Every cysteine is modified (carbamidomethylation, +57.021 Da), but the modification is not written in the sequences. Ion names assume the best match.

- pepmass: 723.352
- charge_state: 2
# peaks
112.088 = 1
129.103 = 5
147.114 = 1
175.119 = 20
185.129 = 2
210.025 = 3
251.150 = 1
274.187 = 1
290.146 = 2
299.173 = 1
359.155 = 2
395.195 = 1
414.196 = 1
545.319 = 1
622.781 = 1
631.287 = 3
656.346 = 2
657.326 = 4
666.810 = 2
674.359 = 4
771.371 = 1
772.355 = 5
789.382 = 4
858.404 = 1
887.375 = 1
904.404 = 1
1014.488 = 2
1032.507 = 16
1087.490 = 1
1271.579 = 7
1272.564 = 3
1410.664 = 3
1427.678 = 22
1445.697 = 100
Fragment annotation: 175.12 is y1 +R | 290.15 is y2 +D | 545.32 is y4 +VR | 674.36 is y5 +E | 789.38 is y6 +D | 395.20 is y6 2+ | 904.40 is y7 +D | 1032.51 is y8 +K | 631.29 is y10 2+ +ND | 666.81 is y11 2+ +A | 185.13 is b2 +IA | 299.17 is b3 +N | 414.20 is b4 +D | 657.33 is b6 +KD | 772.36 is b7 +D | 1271.58 is b11 | 656.35 is y5-H2O | 771.37 is y6-H2O | 887.38 is y7-NH3 | 1014.49 is y8-H2O | 622.78 is y10-NH3 2+ | 1445.70 is precursor | 359.16 is internal DKD | 112.09 is immonium R-NH3
Candidates: {"IANDKDDEVRDR": "confident, 99%"}
PTMs: none; Monoisotopic mass: 1444.6906 Da; Bonds covered: 10 of 11; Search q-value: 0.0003; Protein's organism: Saccharomyces cerevisiae

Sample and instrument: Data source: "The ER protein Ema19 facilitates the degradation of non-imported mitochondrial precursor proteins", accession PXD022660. Species in the dataset: Chlamydomonas reinhardtii and Saccharomyces cerevisiae. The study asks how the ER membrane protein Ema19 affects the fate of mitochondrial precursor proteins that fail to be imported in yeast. Recorded for this sample: material: cell lysate; medium: full medium with 2% glucose; extract: GFP-Trap co-immunoprecipitation, on-bead tryptic digest. Cleavage enzyme: trypsin. Note that the instrument was Q Exactive HF. The software merged each recognised isotope cluster into one peak at charge 1.